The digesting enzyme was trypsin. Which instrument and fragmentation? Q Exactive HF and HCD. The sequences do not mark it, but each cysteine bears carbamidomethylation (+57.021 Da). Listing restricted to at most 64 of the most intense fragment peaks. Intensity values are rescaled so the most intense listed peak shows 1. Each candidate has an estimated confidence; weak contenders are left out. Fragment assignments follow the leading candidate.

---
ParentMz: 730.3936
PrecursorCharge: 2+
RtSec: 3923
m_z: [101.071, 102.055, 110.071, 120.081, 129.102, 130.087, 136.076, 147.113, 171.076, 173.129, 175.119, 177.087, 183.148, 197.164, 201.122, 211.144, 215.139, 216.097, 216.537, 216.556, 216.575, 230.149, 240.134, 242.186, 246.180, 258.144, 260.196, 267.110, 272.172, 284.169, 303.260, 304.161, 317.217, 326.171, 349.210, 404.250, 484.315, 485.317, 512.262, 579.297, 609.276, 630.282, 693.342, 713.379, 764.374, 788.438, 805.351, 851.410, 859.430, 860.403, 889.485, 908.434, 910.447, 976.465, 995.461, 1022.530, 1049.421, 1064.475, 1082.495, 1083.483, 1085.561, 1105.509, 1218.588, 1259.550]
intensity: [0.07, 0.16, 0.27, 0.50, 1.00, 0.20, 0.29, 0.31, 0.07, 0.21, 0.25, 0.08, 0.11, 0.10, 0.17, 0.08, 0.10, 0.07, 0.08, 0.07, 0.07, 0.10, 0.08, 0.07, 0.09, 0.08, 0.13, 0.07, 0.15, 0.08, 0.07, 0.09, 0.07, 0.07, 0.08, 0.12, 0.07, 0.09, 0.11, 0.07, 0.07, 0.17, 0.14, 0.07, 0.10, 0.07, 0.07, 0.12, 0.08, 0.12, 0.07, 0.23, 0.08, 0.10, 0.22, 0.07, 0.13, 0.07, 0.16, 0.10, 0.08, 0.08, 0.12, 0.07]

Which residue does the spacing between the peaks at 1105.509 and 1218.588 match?
A difference of 113.079 is observed; it matches leucine or isoleucine (L/I), residue mass 113.084.

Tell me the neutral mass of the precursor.
The neutral mass is 1458.773 Da, from (m/z − 1.00728) × 2.

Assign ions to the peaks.
m/z 147.11: y(1) +K
m/z 260.20: y(2) +L
m/z 976.47: y(8)
m/z 1105.51: y(9) +E
m/z 1218.59: y(10) +L
m/z 242.19: b(2) +KI
m/z 484.32: b(4) +LE
m/z 851.41: b(7) +HDD
m/z 129.10: y(1)-H2O
m/z 130.09: y(1)-NH3
m/z 102.06: immonium E
m/z 110.07: immonium H
m/z 136.08: immonium Y

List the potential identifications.
KILEHDDVSYLK
Reliability: 99%
Lower-ranked matches: none